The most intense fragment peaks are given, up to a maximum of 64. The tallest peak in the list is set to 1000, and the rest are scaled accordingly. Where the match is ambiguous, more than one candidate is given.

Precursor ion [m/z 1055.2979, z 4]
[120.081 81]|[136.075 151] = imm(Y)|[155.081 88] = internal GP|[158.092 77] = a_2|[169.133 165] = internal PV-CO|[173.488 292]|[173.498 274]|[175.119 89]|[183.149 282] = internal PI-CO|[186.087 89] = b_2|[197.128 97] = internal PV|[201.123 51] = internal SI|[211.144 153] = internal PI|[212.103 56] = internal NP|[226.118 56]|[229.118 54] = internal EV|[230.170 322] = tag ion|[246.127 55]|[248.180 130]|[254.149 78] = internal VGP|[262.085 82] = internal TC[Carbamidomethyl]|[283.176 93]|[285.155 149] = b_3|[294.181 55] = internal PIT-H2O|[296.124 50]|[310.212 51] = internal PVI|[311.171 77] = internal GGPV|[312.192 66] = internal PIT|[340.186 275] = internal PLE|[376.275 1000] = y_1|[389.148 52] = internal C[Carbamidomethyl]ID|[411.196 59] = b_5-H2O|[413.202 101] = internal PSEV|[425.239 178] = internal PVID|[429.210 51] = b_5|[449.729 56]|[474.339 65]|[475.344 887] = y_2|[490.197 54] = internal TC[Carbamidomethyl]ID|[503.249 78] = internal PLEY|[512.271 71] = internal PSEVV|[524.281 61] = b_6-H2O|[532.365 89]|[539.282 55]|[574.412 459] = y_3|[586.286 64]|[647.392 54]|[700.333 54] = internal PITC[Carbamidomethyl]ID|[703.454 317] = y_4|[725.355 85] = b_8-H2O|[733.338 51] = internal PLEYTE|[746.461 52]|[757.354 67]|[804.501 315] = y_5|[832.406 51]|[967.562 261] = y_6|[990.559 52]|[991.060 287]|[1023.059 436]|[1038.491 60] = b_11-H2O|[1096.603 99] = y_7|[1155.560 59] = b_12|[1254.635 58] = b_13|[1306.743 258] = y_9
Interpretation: NAVGSISNPSEVVGPITC[Carbamidomethyl]IDSYGGPVIDLPLEYTEVVK[TMT6plex]
Confidence: strong
PTMs: carbamidomethylation on C18 and a TMT 6/10/11-plex tag on K38; Molecular formula: C185[13C]4H302N43[15N]O62S; Intensity explained: 74%; Cleavages seen: 13 of 37

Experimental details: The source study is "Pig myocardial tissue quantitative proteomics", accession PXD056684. The sample derives from Sus scrofa domesticus. Recorded for this sample: strain: Large White; material: myocardial tissue. The protease used was trypsin. MS2 spectra: HCD, acquired on Orbitrap Fusion.